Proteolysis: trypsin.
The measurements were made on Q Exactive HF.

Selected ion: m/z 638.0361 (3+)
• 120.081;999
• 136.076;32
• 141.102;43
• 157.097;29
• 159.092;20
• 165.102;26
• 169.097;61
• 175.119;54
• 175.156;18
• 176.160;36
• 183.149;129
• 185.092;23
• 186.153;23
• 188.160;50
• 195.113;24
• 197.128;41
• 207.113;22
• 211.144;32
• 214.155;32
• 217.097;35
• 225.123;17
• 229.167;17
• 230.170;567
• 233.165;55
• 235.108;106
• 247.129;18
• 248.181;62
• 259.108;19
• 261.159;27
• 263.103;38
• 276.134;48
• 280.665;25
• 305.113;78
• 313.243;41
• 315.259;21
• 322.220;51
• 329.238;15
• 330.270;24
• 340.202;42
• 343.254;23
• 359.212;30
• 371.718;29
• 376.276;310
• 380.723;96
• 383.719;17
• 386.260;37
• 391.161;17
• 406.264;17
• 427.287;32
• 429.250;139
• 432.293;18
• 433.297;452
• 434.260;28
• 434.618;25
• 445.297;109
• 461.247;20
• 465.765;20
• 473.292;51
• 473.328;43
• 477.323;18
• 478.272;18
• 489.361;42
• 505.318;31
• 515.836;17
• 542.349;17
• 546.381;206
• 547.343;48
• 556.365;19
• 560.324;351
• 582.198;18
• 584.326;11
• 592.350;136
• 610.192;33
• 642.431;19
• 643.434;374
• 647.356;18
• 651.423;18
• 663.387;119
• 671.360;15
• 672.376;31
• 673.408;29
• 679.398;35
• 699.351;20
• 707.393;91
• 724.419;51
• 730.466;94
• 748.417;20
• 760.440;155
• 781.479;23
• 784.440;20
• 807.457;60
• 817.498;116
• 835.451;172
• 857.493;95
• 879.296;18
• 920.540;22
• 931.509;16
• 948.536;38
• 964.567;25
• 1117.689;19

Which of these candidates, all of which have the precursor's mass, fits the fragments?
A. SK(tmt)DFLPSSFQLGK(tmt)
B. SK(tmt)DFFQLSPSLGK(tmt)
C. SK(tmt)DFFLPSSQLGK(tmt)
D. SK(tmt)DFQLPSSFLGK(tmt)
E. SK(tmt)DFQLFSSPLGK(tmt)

The answer is E, SK(tmt)DFQLFSSPLGK(tmt).

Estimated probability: 99%
Peak identities: 376.276 y1, 433.297 y2, 546.381 y3, 643.434 y4, 322.220 y4 2+, 730.466 y5, 817.498 y6, 964.567 y7, 445.297 b2, 560.324 b3, 280.665 b3 2+, 707.393 b4, 835.451 b5, 948.536 b6, 427.287 b2-H2O, 931.509 b6-NH3, 465.765 b6-H2O 2+, 679.398 a4, 807.457 a5, 920.540 a6, 157.097 SP-CO internal, 183.149 PL-CO internal, 185.092 SP internal, 207.113 FS-CO internal, 211.144 PL internal, 217.097 FS-H2O internal, 233.165 LF-CO internal, 235.108 FS internal, 261.159 LF internal, 263.103 DF internal, 276.134 FQ internal, 391.161 DFQ internal, 473.292 K(tmt)D internal, 748.417 K(tmt)DFQ internal, 120.081 F immonium, 230.170 cleaved tag